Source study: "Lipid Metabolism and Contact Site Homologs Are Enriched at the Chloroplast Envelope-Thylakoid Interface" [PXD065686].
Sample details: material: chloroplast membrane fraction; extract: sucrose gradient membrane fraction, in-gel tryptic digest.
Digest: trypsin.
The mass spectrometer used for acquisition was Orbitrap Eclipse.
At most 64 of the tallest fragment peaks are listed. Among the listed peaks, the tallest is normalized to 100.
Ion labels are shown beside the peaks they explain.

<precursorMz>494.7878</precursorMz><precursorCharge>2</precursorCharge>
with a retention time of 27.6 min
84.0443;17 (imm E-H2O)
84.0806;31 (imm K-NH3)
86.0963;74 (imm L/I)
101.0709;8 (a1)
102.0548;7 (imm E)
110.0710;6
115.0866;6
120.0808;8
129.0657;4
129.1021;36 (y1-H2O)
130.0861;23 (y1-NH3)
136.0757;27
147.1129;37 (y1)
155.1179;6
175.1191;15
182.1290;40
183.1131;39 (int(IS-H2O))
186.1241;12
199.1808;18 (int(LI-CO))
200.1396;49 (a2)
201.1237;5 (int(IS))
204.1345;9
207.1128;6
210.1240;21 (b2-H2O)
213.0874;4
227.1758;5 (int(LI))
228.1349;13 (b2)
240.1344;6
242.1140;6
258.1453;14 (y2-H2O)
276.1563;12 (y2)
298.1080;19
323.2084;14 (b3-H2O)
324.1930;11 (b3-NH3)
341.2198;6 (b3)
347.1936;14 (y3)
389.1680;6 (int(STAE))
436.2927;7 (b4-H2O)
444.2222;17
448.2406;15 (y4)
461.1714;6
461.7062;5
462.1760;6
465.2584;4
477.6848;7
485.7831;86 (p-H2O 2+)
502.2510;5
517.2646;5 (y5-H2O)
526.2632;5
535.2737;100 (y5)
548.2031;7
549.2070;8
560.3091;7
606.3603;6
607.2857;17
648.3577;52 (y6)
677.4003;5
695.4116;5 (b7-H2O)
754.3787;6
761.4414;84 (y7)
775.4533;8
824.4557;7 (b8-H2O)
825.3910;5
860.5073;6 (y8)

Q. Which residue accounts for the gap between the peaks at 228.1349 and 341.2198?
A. The gap comes to 113.0849. The residue that fits is leucine or isoleucine (L/I), residue mass 113.0841.

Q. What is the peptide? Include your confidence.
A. QVLISTAEK [0.99]

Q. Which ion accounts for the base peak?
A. Ion: y5. m/z: 535.2737. Corresponds to the last 5 residues (STAEK), charge 1+.

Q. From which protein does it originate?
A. Methyltransferase domain-containing protein (KIW84_073689, A0A9D4VQQ2, Pisum sativum), residues 90 to 98.

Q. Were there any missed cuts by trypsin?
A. There are none.

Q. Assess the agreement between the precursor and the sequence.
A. Error +1.0 ppm vs. calculated m/z 494.7873.